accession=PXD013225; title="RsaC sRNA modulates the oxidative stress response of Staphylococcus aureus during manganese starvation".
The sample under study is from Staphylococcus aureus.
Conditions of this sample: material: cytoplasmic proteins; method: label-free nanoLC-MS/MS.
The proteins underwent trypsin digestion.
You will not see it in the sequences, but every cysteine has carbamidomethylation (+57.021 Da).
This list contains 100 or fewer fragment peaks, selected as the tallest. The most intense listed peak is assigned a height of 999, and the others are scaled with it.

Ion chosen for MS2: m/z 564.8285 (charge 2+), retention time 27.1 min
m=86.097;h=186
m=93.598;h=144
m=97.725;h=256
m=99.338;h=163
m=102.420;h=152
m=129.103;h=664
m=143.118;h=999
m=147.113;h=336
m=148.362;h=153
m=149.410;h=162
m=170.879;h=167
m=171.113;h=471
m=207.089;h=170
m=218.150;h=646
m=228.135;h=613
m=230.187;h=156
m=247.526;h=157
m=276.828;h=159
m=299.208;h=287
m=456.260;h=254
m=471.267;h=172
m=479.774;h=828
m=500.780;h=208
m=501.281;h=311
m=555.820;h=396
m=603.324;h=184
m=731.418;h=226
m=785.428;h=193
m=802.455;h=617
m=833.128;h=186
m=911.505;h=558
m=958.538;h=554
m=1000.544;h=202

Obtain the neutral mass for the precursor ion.
Neutral mass = 2 × (m/z − 1.00728) = 1127.642 Da.

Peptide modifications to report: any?
No modifications to list.

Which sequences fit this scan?
AVGVAKRNDAK
Reliability: 0.99
Other contenders: none found

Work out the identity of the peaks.
129.103: y1-H2O, 143.118: a2, 147.113: y1, 171.113: b2, 218.150: y2, 228.135: b3, 299.208: internal VAK, 456.260: b9 2+, 471.267: y9-NH3 2+, 479.774: y9 2+, 555.820: p-H2O 2+, 603.324: y5, 731.418: y6, 785.428: y7-NH3, 802.455: y7, 911.505: b9, 958.538: y9

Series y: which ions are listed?
y1, y2, y5, y6, y7 and y9.